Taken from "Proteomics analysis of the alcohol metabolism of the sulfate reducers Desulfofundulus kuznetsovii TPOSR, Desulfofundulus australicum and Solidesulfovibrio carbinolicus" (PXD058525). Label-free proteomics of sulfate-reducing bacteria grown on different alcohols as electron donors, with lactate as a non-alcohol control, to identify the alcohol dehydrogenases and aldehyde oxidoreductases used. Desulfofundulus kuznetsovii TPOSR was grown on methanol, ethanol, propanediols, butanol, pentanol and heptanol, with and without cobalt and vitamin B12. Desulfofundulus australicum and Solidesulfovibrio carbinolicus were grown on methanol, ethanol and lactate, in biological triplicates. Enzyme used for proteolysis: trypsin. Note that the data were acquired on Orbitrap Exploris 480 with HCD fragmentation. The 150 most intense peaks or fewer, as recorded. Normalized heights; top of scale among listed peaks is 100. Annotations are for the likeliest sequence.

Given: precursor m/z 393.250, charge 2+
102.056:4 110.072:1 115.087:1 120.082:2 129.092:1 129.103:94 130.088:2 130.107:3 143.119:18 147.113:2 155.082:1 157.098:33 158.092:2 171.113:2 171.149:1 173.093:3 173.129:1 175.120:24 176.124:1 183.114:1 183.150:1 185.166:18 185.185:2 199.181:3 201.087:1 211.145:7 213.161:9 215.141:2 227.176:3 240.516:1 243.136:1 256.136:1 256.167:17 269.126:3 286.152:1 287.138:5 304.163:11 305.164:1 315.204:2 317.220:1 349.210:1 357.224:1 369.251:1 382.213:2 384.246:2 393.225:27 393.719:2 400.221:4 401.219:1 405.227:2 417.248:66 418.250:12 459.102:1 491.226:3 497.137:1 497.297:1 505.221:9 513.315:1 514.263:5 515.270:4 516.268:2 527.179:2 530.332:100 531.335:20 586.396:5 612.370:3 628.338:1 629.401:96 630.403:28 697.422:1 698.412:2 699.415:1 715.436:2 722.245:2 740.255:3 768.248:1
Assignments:
ion	m/z
immonium E	102.056
a2+	129.103
a2+ isotope	130.107
b2+	157.098
y1-NH3+	158.092
y1+	175.120
y1+ isotope	176.124
int(VL-CO)	185.166
int(LI-CO)	199.181
int(VL)	213.161
int(IE-CO)	215.141
int(LI)	227.176
int(IE)	243.136
b3+	256.167
y2-H2O+	286.152
y2-NH3+	287.138
y2+	304.163
y2+ isotope	305.164
y5++	315.204
b4+	369.251
precursor-H2O++	384.246
y3-NH3+	400.221
y3+	417.248
y3+ isotope	418.250
y4+	530.332
y4+ isotope	531.335
y5-NH3+	612.370
y5+	629.401
y5+ isotope	630.403
Plausible peptides:
* GVVLIER | 99%
PTMs: none
Chemical formula: C35H64N10O10
Calculated mass: 784.4807 Da
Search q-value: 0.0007
Source protein: NUDIX hydrolase (C3Y92_11015, A0A4P6I5V6)
Order not fixed by the main ion series: G1-V2